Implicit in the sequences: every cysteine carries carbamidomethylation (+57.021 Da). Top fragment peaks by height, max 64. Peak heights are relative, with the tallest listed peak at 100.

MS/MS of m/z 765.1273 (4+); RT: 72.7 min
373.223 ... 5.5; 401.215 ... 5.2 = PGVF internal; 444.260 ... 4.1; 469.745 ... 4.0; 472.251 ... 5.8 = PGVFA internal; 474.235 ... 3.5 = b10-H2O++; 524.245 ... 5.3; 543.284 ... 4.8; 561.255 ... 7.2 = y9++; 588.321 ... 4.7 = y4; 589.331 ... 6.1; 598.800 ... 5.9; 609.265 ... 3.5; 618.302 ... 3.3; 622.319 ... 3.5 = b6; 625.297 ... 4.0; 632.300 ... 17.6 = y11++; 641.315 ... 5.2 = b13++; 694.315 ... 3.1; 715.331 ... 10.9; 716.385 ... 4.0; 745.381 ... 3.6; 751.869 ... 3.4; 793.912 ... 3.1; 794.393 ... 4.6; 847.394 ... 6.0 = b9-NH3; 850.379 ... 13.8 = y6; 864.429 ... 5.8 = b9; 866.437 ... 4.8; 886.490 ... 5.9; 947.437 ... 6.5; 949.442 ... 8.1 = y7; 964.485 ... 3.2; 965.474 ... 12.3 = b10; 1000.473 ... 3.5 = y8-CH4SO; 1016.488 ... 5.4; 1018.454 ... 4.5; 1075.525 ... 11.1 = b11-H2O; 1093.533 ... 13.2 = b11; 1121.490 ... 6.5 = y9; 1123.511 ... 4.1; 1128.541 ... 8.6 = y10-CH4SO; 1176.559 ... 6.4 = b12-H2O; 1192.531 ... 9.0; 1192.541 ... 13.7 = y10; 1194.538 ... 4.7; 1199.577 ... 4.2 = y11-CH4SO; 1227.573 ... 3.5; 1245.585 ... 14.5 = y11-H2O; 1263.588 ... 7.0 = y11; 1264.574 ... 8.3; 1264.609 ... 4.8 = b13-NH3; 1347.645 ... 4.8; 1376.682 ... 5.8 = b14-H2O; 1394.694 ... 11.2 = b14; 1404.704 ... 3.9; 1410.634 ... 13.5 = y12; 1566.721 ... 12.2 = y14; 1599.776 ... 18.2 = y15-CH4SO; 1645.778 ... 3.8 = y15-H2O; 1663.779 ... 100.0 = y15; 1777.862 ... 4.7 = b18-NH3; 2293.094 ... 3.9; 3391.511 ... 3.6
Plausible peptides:
#1 VQSGIHGNATQTSIPGVFAAGDVM[Oxidation]DHIYR - confident, 99%
Mods: oxidation on M24
Calculated mass: 3056.4774 Da
Precursor mass error: +0.9 ppm
Backbone bonds with an ion: 14 of 28
Organism: Escherichia coli
Observed mass: 3056.480 Da

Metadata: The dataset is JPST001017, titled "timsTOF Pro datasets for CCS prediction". Sampled organism(s): Escherichia coli. Tryptic digest of E. coli proteins, SCX StageTip fractionation, LC-MS/MS on timsTOF Pro with trapped ion mobility. Recorded for this sample: run type: fraction series; extract: tryptic digest, SCX StageTip fractionation; fraction: SCX fraction 1. The sample was digested using trypsin. Instrument of acquisition: timsTOF Pro.